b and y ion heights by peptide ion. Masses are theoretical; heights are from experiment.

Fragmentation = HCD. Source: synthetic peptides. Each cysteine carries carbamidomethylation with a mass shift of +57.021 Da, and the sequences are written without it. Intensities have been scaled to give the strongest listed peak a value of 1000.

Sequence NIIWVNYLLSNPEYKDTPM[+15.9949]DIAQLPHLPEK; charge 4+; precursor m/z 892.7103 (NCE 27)
147.113 | 37 <y1>
228.134 | 1000 <b2>
341.218 | 580 <b3>
360.706 | 15 <y6++>
373.208 | 303 <y3>
417.248 | 11 <y7++>
481.277 | 14 <y8++>
486.292 | 65 <y4>
516.795 | 22 <y9++>
527.298 | 153 <b4>
573.338 | 26 <y10++>
623.351 | 14 <y5>
626.366 | 67 <b5>
720.404 | 301 <y6>
740.409 | 21 <b6>
746.709 | 41 <y19+++>
752.895 | 194 <y13++>
784.723 | 23 <y20+++>
803.419 | 50 <y14++>
813.734 | 35 <y21+++>
833.488 | 73 <y7>
851.428 | 35 <y22+++>
860.932 | 30 <y15++>
889.123 | 24 <y23+++>
903.472 | 42 <b7>
924.980 | 17 <y16++>
943.477 | 24 <y24+++>
961.547 | 61 <y8>
981.492 | 65 <y25+++>
1006.512 | 29 <y17++>
1014.514 | 61 <y26+++>
1016.556 | 21 <b8>
1032.584 | 138 <y9>
1076.541 | 98 <y27+++>
1114.236 | 54 <y28+++>
1119.559 | 199 <y19++>
1145.668 | 36 <y10>
1176.581 | 67 <y20++>
1212.083 | 24 <b20++>
1220.097 | 116 <y21++>
1260.695 | 24 <y11>
1268.625 | 23 <b21++>
1276.639 | 105 <y22++>
1333.181 | 44 <y23++>
1414.712 | 24 <y24++>
1471.734 | 38 <y25++>
1473.241 | 33 <b25++>
1504.783 | 34 <y13>

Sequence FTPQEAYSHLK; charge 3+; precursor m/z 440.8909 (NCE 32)
147.113 | 422 <y1>
199.132 | 105 <y3++>
249.123 | 734 <b2>
260.197 | 371 <y2>
324.179 | 167 <y5++>
397.256 | 360 <y3>
484.288 | 746 <y4>
536.775 | 879 <y9++>
603.277 | 79 <b5>
647.351 | 594 <y5>
718.388 | 702 <y6>
847.431 | 1000 <y7>
975.489 | 407 <y8>

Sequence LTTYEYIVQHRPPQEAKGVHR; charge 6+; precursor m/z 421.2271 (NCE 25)
156.593 | 11 <y2++>
175.119 | 96 <y1>
215.139 | 95 <b2>
234.638 | 51 <y4++>
298.685 | 16 <y5++>
312.178 | 62 <y2>
316.187 | 62 <b3>
334.204 | 133 <y6++>
373.540 | 32 <y10+++>
411.246 | 51 <y3>
425.574 | 81 <y11+++>
468.268 | 226 <y4>
471.260 | 590 <y12+++>
479.250 | 88 <b4>
511.281 | 48 <y9++>
513.947 | 339 <y13+++>
546.969 | 1000 <y14+++>
559.807 | 146 <y10++>
576.302 | 24 <b14+++>
584.664 | 267 <y15+++>
596.363 | 45 <y5>
608.293 | 54 <b5>
637.857 | 76 <y11++>
639.018 | 133 <y16+++>
682.033 | 30 <y17+++>
706.387 | 215 <y12++>
770.416 | 59 <y13++>

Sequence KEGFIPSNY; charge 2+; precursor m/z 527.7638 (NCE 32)
182.081 | 354 <y1>
258.145 | 89 <b2>
296.124 | 195 <y2>
315.166 | 31 <b3>
336.689 | 12 <b6++>
383.156 | 62 <y3>
462.235 | 132 <b4>
480.209 | 493 <y4>
575.319 | 1000 <b5>
593.293 | 35 <y5>
672.372 | 33 <b6>
759.404 | 123 <b7>
873.446 | 161 <b8>

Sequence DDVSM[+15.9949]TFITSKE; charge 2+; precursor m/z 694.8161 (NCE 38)
148.060 | 122 <y1>
231.061 | 1000 <b2>
276.155 | 743 <y2>
330.130 | 203 <b3>
363.187 | 526 <y3>
417.162 | 135 <b4>
464.235 | 782 <y4>
577.319 | 254 <y5>
665.245 | 24 <b6>
724.388 | 172 <y6>
825.435 | 155 <y7>
972.471 | 36 <y8>
1059.503 | 83 <y9>

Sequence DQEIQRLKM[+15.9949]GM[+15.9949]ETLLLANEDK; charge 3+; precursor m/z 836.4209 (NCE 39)
147.113 | 704 <y1>
244.093 | 1000 <b2>
262.140 | 563 <y2>
373.135 | 491 <b3>
391.182 | 133 <y3>
505.225 | 363 <y4>
576.262 | 372 <y5>
675.334 | 57 <y12++>
689.346 | 262 <y6>
770.379 | 194 <b6>
802.430 | 194 <y7>
883.463 | 137 <b7>
915.515 | 64 <y8>
1011.558 | 223 <b8>

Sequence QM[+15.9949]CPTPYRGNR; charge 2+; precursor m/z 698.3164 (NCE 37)
175.119 | 870 <y1>
276.101 | 256 <b2>
346.183 | 406 <y3>
381.704 | 229 <y6++>
480.754 | 1000 <y8++>
560.769 | 617 <y9++>
960.501 | 350 <y8>

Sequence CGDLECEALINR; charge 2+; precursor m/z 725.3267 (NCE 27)
175.119 | 105 <y1>
218.059 | 171 <b2>
289.162 | 390 <y2>
333.086 | 902 <b3>
402.246 | 327 <y3>
446.170 | 185 <b4>
515.330 | 266 <y4>
575.213 | 182 <b5>
586.367 | 333 <y5>
715.410 | 302 <y6>
735.244 | 43 <b6>
864.286 | 40 <b7>
875.440 | 1000 <y7>
935.323 | 125 <b8>
1004.483 | 830 <y8>
1048.407 | 96 <b9>
1117.567 | 339 <y9>
1161.491 | 18 <b10>
1232.594 | 186 <y10>
1289.615 | 92 <y11>

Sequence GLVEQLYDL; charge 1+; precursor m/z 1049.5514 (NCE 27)
247.129 | 43 <y2>
270.181 | 177 <b3>
399.224 | 175 <b4>
523.276 | 134 <y4>
527.282 | 470 <b5>
640.366 | 1000 <b6>
651.335 | 185 <y5>
780.377 | 95 <y6>
803.430 | 515 <b7>
918.457 | 334 <b8>

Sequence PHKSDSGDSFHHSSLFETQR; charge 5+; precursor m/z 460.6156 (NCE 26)
175.119 | 184 <y1>
202.616 | 34 <y3++>
235.119 | 133 <b2>
283.140 | 28 <b5++>
303.178 | 185 <y2>
340.672 | 65 <y5++>
404.225 | 821 <y3>
412.680 | 36 <b8++>
444.862 | 21 <b12+++>
473.873 | 163 <b13+++>
502.883 | 484 <b14+++>
529.731 | 21 <b10++>
533.268 | 643 <y4>
540.578 | 135 <b15+++>
565.273 | 52 <b5>
598.260 | 1000 <b11++>
666.789 | 36 <b12++>
680.336 | 164 <y5>
710.305 | 32 <b13++>
753.821 | 327 <b14++>
810.363 | 230 <b15++>
824.353 | 25 <b8>
824.379 | 25 <y14++>

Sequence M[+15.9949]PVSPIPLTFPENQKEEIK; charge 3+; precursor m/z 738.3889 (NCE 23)
147.113 | 8 <y1>
245.095 | 16 <b2>
260.197 | 10 <y2>
344.164 | 31 <b3>
389.239 | 2 <y3>
431.196 | 15 <b4>
444.743 | 3 <y7++>
557.791 | 30 <y9++>
631.325 | 11 <y10++>
641.333 | 15 <b6>
681.849 | 8 <y11++>
738.385 | 1000 <b7>
738.391 | 1000 <y12++>
786.917 | 45 <y13++>
843.459 | 2 <y14++>
851.470 | 4 <b8>
891.985 | 35 <y15++>
935.501 | 46 <y16++>
952.517 | 6 <b9>
977.485 | 9 <b17++>
985.036 | 15 <y17++>
1017.521 | 3 <y8>
1033.562 | 8 <y18++>
1099.586 | 6 <b10>
1114.574 | 24 <y9>
1261.642 | 2 <y10>

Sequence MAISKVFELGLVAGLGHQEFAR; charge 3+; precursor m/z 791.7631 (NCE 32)
175.119 | 398 <y1>
203.085 | 410 <b2>
403.201 | 251 <b4>
422.707 | 197 <y7++>
522.267 | 153 <y4>
543.278 | 248 <y10++>
592.812 | 151 <y11++>
595.336 | 205 <b11++>
630.364 | 235 <b6>
644.870 | 261 <b12++>
650.326 | 366 <y5>
677.865 | 173 <y13++>
734.407 | 190 <y14++>
787.385 | 246 <y6>
844.406 | 776 <y7>
872.462 | 509 <y16++>
906.475 | 188 <b8>
957.490 | 322 <y8>
1014.512 | 839 <y9>
1029.560 | 218 <y19++>
1076.581 | 343 <b10>
1085.549 | 1000 <y10>
1184.617 | 377 <y11>
1288.733 | 440 <b12>
1359.771 | 275 <b13>

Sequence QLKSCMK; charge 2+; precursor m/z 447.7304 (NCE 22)
147.113 | 850 <y1>
242.150 | 113 <b2>
278.153 | 66 <y2>
327.159 | 197 <y5++>
374.678 | 115 <b6++>
383.701 | 111 <y6++>
525.216 | 660 <y4>
653.311 | 1000 <y5>
766.395 | 119 <y6>